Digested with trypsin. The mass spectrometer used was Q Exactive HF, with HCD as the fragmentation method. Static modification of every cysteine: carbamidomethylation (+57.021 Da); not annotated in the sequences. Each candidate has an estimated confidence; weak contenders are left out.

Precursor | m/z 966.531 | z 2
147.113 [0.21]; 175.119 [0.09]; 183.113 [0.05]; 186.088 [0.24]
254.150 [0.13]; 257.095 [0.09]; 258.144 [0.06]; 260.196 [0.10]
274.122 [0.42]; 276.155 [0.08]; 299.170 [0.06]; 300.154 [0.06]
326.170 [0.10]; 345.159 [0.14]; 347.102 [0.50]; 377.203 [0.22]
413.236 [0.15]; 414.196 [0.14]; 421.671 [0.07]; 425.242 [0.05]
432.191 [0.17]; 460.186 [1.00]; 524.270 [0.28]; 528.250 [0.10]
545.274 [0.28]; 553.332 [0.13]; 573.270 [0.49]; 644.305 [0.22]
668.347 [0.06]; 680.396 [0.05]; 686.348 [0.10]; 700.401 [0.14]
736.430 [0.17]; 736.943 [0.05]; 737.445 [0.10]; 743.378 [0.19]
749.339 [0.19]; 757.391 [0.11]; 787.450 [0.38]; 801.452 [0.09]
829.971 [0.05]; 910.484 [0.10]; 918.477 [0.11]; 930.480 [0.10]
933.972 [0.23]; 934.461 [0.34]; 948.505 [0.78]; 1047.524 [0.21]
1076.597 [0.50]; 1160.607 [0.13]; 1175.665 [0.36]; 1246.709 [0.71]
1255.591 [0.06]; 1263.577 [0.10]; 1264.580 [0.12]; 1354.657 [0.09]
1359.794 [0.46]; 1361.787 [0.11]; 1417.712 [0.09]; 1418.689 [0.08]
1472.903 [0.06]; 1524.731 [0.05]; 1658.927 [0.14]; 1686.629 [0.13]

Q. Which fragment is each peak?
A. 147.11 is y1, 258.14 is y2-H2O, 274.12 is b2, 276.16 is y2, 300.15 is ADI internal, 326.17 is PDL internal, 345.16 is b3, 347.10 is CAD internal, 377.20 is y3, 413.24 is ADII internal, 425.24 is PDLV internal, 432.19 is a4, 460.19 is b4, 524.27 is y4, 545.27 is a5, 573.27 is b5, 668.35 is b6-H2O, 680.40 is y12^2+, 686.35 is b6, 736.43 is y6, 736.94 is y13^2+, 757.39 is b7, 829.97 is y15^2+, 948.51 is y8, 1076.60 is y9, 1175.67 is y10, 1246.71 is y11, 1359.79 is y12, 1658.93 is y15

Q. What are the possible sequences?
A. ICADIIAVKPDLVFTEK (confidence 99%)

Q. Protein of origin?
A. T-complex protein 1 subunit gamma (CCT3, P48605), residues 280 to 296.

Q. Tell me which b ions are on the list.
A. b2, b3, b4, b5, b6 and b7.